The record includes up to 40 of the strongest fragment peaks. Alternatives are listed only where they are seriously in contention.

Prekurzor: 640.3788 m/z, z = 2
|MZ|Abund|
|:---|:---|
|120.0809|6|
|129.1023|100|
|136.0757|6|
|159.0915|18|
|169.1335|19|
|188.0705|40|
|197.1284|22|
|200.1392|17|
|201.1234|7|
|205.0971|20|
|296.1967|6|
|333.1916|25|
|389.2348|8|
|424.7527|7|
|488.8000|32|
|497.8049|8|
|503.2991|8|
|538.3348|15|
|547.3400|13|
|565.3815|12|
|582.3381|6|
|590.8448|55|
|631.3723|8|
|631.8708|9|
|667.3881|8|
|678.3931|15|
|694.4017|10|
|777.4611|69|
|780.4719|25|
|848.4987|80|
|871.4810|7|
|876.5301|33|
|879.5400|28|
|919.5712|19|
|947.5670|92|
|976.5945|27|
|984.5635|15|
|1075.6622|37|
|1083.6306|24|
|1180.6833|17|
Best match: VPVIRPDVAKW (0.99)
PTMs: none; Mass error: -1.4 ppm; Intensity explained: 59%; Cleavages seen: 9 of 10; Source protein: Propionyl-CoA carboxylase alpha chain, mitochondrial (Pcca, Q91ZA3); Position in protein: 545-555; Protein's organism: Mus musculus; Measured neutral mass: 1278.743 Da; Peptide ends: one end was not made by the enzyme
Peaks accounted for:
205.10: y1
333.19: y2
503.30: y4
871.48: y7
984.56: y8
1083.63: y9
1180.68: y10
590.84: y10 2+
197.13: b2
296.20: b3
565.38: b5
777.46: b7
389.23: b7 2+
876.53: b8
947.57: b9
1075.66: b10
538.33: b10 2+
582.34: y10-NH3 2+
169.13: a2
919.57: a9
631.37: p-H2O 2+
631.87: p-NH3 2+
200.14: internal AK
678.39: internal PVIRPD
159.09: imm. W

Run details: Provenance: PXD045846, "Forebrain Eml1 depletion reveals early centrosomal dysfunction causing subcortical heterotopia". The sample was sourced from Mus musculus. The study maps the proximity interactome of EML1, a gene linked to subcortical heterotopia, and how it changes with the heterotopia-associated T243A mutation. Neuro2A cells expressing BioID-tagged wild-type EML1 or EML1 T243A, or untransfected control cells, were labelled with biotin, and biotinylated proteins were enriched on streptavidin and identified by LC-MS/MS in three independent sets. The sample: strain: Neuro2A; material: cells; genotype: BioID-EML1 wild type; treatment: biotin; dose: 0.05 mM; extract: streptavidin pull-down of biotinylated proteins. Digestion enzyme: trypsin. The instrument was Q Exactive, and the fragmentation method was HCD.